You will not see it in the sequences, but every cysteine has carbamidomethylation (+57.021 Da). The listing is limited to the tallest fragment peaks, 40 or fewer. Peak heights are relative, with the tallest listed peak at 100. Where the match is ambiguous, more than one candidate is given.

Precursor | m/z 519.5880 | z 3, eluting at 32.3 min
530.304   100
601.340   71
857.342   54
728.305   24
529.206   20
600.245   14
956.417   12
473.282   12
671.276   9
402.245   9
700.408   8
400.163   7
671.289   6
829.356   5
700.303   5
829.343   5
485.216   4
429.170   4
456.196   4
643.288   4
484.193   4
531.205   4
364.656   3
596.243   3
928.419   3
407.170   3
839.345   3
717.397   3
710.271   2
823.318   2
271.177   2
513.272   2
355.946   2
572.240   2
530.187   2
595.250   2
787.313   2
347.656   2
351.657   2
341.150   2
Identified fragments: 402.245 is y3; 473.282 is y4; 530.304 is y5; 601.340 is y6; 700.408 is y7; 400.163 is b3; 529.206 is b4; 600.245 is b5; 671.276 is b6; 728.305 is b7; 364.656 is b7^2; 857.342 is b8; 429.170 is b8^2; 956.417 is b9; 513.272 is y5-NH3; 839.345 is b8-H2O; 643.288 is a6; 700.303 is a7; 829.343 is a8; 928.419 is a9; 485.216 is FHEA internal
Top candidate: DFHEAAGEVAGAINR
Match confidence: 0.99
Monoisotopic mass: 1555.7379 Da; Share of listed intensity explained: 87%; Measured neutral mass: 1555.742 Da; Stretches of unproven order: D1-H3, I13-R15

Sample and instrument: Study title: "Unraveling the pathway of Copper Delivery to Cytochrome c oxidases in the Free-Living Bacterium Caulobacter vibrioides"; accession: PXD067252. Species sampled: Caulobacter vibrioides NA1000. Conditions of this sample: strain: NA1000; material: whole cells. Digestion was done with trypsin. Measurements were performed with timsTOF Pro as the instrument.